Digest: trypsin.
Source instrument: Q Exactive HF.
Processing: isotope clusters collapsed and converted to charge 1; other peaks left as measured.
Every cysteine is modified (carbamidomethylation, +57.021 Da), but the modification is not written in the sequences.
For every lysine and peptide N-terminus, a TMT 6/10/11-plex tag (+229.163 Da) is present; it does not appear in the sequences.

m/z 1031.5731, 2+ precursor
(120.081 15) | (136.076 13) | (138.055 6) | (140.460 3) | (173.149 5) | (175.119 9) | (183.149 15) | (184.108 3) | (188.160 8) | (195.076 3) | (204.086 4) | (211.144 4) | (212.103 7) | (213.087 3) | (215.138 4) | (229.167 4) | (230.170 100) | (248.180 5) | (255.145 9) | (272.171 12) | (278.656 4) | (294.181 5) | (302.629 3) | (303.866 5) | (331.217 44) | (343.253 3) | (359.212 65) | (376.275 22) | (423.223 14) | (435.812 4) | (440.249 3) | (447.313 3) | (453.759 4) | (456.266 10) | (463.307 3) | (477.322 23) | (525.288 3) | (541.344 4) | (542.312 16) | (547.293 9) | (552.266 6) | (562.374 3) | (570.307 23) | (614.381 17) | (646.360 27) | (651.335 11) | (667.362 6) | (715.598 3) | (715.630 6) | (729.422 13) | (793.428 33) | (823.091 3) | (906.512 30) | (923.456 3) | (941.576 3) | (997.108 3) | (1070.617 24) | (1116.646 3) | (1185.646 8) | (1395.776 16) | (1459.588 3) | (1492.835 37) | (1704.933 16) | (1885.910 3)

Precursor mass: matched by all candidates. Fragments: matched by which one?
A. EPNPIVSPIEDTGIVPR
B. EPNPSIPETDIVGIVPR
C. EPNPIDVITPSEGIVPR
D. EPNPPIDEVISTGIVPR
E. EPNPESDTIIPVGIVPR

The peptide is EPNPPIDEVISTGIVPR (D). The number of matched b and y ions is 9 for A, 9 for B, 9 for C, 13 for D and 9 for E.

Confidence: almost certain
What each peak is:
  175.12 y(1)
  230.17 cleaved tag
  255.15 y(2)-NH3
  272.17 y(2)
  331.22 a(1)
  359.21 b(1)
  423.22 int(PPID)
  456.27 b(2)
  541.34 y(5)
  542.31 a(3)
  552.27 int(PPIDE)
  570.31 b(3)
  651.34 int(PPIDEV)
  667.36 b(4)
  729.42 y(7)
  941.58 y(9)
  1070.62 y(10)
  1185.65 y(11)
  1395.78 y(13)
  1492.84 y(14)